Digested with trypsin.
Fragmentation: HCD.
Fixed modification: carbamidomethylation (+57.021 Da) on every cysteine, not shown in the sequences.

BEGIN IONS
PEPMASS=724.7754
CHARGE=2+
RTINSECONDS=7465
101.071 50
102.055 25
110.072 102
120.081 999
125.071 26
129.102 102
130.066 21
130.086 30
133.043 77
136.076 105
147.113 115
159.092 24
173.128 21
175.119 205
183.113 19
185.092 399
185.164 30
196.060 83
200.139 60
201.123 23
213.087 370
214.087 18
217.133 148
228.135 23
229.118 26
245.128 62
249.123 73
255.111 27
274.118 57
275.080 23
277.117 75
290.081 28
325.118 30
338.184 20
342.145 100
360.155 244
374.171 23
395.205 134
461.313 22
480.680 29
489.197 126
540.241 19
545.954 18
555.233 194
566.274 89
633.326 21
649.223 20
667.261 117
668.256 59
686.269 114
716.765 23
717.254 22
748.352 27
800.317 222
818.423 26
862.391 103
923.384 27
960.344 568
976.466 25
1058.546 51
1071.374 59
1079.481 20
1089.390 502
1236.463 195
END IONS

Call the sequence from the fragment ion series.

From precursor m/z 724.7754 and charge 2+, the neutral mass comes to 1447.536 Da.

Take water plus a proton (19.018) as the start and read the y series from the C-terminus:
y1 175.119: +156.101 = R
y2 338.184: +163.065 = Y
y3 395.205: +57.021 = G
y4 555.233: +160.028 = C(+57.02)
y5 686.269: +131.036 = M
y6 800.317: +114.048 = N
y7 960.344: +160.027 = C(+57.02)
y8 1089.390: +129.046 = E
y9 1236.463: +147.073 = F
Mass difference, last y ion to MH+: 212.08 = possibly D + P

Reading the b ions from the N-terminus, with a proton (1.007) as the start:
b2 213.087: +212.080 = possibly D + P
b3 360.155: +147.068 = F
b4 489.197: +129.042 = E
b5 649.223: +160.026 = C(+57.02)

Result: (212.080 Da)FECNMCGYR, incomplete where a mass is shown.

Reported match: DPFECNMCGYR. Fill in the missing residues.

DP accounts for the 212.080 gap (calc. 212.080).
Peptide mass: 1447.532 Da (calculated).

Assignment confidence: almost certain, 99%
Marked peaks:
175.119 → y1
338.184 → y2
395.205 → y3
555.233 → y4
686.269 → y5
800.317 → y6
960.344 → y7
480.680 → y7++
1089.390 → y8
1236.463 → y9
667.261 → y10++
213.087 → b2
360.155 → b3
489.197 → b4
649.223 → b5
1071.374 → y8-H2O
342.145 → b3-H2O
185.092 → a2
217.133 → internal PF-CO
245.128 → internal PF
249.123 → internal FE-CO
275.080 → internal CN
277.117 → internal FE
290.081 → internal EC
374.171 → internal PFE
102.055 → Imm-E
120.081 → Imm-F
133.043 → Imm-C(cam)
136.076 → Imm-Y
214.087 → b2 M+1